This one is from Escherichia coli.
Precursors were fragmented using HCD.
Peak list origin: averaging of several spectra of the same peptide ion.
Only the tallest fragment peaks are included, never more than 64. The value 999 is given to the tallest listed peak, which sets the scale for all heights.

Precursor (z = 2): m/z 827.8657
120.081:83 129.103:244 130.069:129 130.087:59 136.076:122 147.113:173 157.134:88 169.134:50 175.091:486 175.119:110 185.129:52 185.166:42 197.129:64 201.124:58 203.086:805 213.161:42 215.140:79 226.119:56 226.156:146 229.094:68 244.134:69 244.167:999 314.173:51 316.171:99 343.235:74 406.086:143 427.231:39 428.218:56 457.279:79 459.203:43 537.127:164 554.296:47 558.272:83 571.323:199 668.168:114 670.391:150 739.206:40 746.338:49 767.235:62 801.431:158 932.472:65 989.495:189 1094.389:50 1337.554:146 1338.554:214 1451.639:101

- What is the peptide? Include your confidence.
  MAICGSCGMMVNNVPK
Probability: 99%
Not ruled out: none in contention

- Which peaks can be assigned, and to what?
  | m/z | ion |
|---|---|
| 147.113 | y(1)+ |
| 244.167 | y(2)+ |
| 343.235 | y(3)+ |
| 457.279 | y(4)+ |
| 571.323 | y(5)+ |
| 670.391 | y(6)+ |
| 801.431 | y(7)+ |
| 932.472 | y(8)+ |
| 989.495 | y(9)+ |
| 203.086 | b(2)+ |
| 316.171 | b(3)+ |
| 129.103 | y(1)-H2O+ |
| 130.087 | y(1)-NH3+ |
| 226.156 | y(2)-H2O+ |
| 554.296 | y(5)-NH3+ |
| 175.091 | a(2)+ |
| 157.134 | int AI-CO |
| 169.134 | int VP-CO |
| 185.129 | int AI |
| 197.129 | int VP |
| 229.094 | int NN |
| 427.231 | int VNNV |
| 459.203 | int MVNN |

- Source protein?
  Fumarate reductase iron-sulfur subunit (frdB, P0AC47), residues 60 to 75.